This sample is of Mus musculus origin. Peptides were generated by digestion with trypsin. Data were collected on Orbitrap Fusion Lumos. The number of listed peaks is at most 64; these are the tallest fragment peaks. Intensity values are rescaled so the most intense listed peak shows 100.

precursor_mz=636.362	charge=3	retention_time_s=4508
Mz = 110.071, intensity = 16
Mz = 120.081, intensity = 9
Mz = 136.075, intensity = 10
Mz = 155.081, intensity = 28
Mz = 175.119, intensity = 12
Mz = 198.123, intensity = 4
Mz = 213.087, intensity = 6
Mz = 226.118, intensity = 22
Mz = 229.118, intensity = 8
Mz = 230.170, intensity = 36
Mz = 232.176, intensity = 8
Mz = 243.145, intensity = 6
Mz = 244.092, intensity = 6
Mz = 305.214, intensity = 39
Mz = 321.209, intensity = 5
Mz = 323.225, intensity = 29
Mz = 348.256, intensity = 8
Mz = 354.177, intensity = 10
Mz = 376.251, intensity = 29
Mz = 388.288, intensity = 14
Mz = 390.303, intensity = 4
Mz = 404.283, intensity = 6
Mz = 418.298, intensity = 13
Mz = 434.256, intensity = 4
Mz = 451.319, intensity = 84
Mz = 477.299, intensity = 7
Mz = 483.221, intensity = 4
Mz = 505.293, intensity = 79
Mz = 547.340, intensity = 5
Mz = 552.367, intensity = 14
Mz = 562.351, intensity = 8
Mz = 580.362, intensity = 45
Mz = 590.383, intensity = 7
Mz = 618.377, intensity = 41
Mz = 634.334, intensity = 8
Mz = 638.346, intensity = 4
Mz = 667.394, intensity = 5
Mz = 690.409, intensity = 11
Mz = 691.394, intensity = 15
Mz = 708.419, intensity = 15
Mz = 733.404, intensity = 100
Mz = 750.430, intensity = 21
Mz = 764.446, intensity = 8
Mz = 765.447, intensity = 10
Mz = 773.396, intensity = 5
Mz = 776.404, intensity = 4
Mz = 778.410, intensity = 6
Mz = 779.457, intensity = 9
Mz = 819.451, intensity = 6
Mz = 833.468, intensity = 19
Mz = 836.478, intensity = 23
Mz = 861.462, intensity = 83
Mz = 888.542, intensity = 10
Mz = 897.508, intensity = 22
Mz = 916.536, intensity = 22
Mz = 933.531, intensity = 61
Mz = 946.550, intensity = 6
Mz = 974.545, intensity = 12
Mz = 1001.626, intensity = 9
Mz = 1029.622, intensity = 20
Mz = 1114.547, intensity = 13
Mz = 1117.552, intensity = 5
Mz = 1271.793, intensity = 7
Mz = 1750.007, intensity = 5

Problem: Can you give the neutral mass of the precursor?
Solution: 1906.064 Da, the result of (m/z minus 1.00728) times 3.

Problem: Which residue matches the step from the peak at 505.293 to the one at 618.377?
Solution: Gap of 113.084 observed, consistent with residue mass 113.084 for leucine or isoleucine (L/I).

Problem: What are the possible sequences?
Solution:
#1 (+304.21)-AELDQLPGAQEK(+304.21) 0.99

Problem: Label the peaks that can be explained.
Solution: 155.081 [int(PG)] | 226.118 [int(PGA)] | 229.118 [int(LD)] | 244.092 [int(DQ)] | 305.214 [intact tag] | 348.256 [a1] | 354.177 [int(PGAQ)] | 376.251 [b1] | 451.319 [y1] | 477.299 [a2] | 483.221 [int(PGAQE)] | 505.293 [b2] | 562.351 [y2-H2O] | 580.362 [y2] | 590.383 [a3] | 618.377 [b3] | 690.409 [y3-H2O] | 691.394 [y3-NH3] | 708.419 [y3] | 733.404 [b4] | 779.457 [y4] | 819.451 [y5-NH3] | 833.468 [a5] | 836.478 [y5] | 861.462 [b5] | 933.531 [y6] | 946.550 [a6] | 974.545 [b6]

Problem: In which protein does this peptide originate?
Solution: Broad substrate specificity ATP-binding cassette transporter ABCG2 (Abcg2, Q7TMS5), residues 347 to 358.

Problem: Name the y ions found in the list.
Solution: y1, y2, y3, y4, y5 and y6.

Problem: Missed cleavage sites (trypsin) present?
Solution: Zero.